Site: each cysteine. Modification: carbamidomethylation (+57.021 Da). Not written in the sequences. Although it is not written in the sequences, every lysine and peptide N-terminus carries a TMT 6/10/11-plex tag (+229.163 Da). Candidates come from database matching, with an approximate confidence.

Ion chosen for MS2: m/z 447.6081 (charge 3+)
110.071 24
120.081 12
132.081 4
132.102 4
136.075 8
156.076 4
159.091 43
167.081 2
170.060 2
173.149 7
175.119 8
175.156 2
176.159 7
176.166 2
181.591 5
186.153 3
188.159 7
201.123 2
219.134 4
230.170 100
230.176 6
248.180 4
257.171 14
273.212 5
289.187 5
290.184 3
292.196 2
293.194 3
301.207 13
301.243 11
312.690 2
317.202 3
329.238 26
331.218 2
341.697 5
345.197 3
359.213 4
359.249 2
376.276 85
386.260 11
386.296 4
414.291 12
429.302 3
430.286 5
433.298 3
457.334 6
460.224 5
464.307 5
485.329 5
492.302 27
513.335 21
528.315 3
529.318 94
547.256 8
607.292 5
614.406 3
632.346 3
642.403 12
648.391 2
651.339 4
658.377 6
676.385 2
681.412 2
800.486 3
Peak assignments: 230.170: intact tag; 529.318: b(3); 376.276: y(1); 159.091: immonium W; 110.071: immonium H; 513.335: y(2); 257.171: y(2)^2+; 301.207: b(1); 414.291: b(2); 642.403: b(4); 273.212: a(1); 341.697: y(3)-NH3^2+; 386.296: a(2); 614.406: a(4); 359.249: y(1)-NH3
First choice: AIDLWHK, probability 0.98
Modified residues: only the fixed ones | Formula: C58[13C]8H103N13[15N]2O14 | Theoretical neutral mass: 1339.8018 Da | Precursor mass error: +0.5 ppm | Matched intensity: 62% | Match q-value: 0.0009 | From protein: TBC1 domain family member 7 (TBC1D7, A0A287A809) | Location: 278-284 | Organism: Sus scrofa | Stretches of unproven order: none

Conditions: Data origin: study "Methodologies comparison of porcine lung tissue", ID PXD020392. The sample analysed here came from Sus scrofa domesticus. Conditions of this sample: material: lung tissue; tmt mix: control and hydrogen sulfide inhalation lung samples; fraction: fraction 4. Protein cleavage by trypsin. The spectra come from Orbitrap Fusion Lumos, and fragmentation was by HCD.